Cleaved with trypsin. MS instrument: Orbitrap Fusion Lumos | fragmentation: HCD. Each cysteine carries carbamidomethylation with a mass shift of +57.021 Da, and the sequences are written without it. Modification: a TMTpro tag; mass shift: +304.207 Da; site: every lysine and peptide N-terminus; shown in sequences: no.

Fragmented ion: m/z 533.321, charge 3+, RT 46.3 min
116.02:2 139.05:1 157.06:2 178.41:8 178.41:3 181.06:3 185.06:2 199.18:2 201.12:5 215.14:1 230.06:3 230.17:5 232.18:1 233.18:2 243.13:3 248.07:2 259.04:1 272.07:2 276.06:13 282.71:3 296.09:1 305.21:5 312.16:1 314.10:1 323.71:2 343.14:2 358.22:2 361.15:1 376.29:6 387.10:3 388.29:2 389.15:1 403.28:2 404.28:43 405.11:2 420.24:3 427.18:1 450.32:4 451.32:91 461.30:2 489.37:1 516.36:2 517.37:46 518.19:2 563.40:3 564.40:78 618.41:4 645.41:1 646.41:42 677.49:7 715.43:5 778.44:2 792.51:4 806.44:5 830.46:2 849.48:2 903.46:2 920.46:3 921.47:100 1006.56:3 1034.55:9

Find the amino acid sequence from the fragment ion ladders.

A neutral mass of 1596.941 Da follows from the precursor at m/z 533.321 with charge 3+.

Here is the y series, read from the C-terminus and starting from water plus a proton (19.018):
y1 451.32: +432.30 = K(+304.21)
y2 564.40: +113.08 = L/I
y3 677.49: +113.09 = L/I
y4 792.51: +115.02 = D
Last y ion to whole peptide (MH+): 805.44 = an unread stretch

b-ion ladder, read starting at the N-terminus, from a single proton (1.007):
b1 404.28: +403.27 = V with the terminal +304.21
b2 517.37: +113.09 = L/I
b3 646.41: +129.04 = E
b4 806.44: +160.03 = C(+57.02)
b5 921.47: +115.03 = D
b6 1034.55: +113.08 = L/I
From the end of the b ladder to the whole peptide (MH+, less water): 545.39 = a gap consistent with K(+304.21) + L/I

The peptide assignment is VLECDIIK, for which the calculated mass is 1596.941 Da. Caveat: nothing in these steps tells L from I.

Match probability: 99%
Peak annotations: 215.14 -> int. LE-CO | 243.13 -> int. LE | 248.07 -> int. CD-CO | 276.06 -> int. CD | 282.71 -> y2++ | 305.21 -> cleaved tag | 376.29 -> a1+ | 387.10 -> int. ECD-H2O | 389.15 -> int. CDI | 404.28 -> b1+ | 405.11 -> int. ECD | 451.32 -> y1+ | 489.37 -> a2+ | 517.37 -> b2+ | 518.19 -> int. LECD | 564.40 -> y2+ | 618.41 -> a3+ | 646.41 -> b3+ | 677.49 -> y3+ | 778.44 -> a4+ | 792.51 -> y4+ | 806.44 -> b4+ | 903.46 -> b5-H2O+ | 921.47 -> b5+ | 1006.56 -> a6+ | 1034.55 -> b6+